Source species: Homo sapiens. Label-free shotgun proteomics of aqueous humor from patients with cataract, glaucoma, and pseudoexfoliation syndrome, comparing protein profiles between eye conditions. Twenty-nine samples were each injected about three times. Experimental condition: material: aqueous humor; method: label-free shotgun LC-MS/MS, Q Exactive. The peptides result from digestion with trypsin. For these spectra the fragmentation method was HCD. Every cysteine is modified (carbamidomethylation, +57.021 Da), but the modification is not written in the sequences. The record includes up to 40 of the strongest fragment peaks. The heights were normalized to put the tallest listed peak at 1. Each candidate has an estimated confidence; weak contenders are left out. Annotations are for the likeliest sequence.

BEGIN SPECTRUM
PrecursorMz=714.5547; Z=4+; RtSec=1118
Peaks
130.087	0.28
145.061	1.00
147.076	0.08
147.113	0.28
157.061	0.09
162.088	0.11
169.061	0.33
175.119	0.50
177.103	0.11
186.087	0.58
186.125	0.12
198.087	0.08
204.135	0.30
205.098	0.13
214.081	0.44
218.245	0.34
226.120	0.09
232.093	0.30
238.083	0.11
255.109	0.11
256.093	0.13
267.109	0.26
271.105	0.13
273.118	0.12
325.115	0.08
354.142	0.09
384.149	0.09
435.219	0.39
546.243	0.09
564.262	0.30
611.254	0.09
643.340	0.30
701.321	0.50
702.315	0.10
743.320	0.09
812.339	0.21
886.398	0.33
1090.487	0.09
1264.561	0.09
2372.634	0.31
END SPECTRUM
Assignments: {"130.087": "y1-NH3", "145.061": "b2", "147.113": "y1", "177.103": "internal GF-CO", "186.087": "internal GQ", "186.125": "y2-H2O", "204.135": "y2", "205.098": "internal GF", "214.081": "b3-H2O", "232.093": "b3", "255.109": "internal SGQ-H2O", "267.109": "internal HE", "271.105": "b4-H2O", "273.118": "internal SGQ", "354.142": "internal HES", "435.219": "y5", "546.243": "y6-H2O", "564.262": "y6", "701.321": "y7", "886.398": "y9", "1090.487": "y11", "1264.561": "y13"}
Peptide candidates:
1) SGSGQSSGFGQHGSGSGQSSGFGQHESGSGK via the M+1 peak (0.85)
Mods: none
Intensity explained: 66%
Backbone bonds with an ion: 10 of 30
From protein: Filaggrin-2 (FLG2, Q5D862)
Location: 953-983
Species: Homo sapiens
Measured neutral mass: 2854.190 Da (M+1 peak)
Residues the ladder does not order: S1-G2, G4-Q18, G21-F22, G23-Q24, S27-S29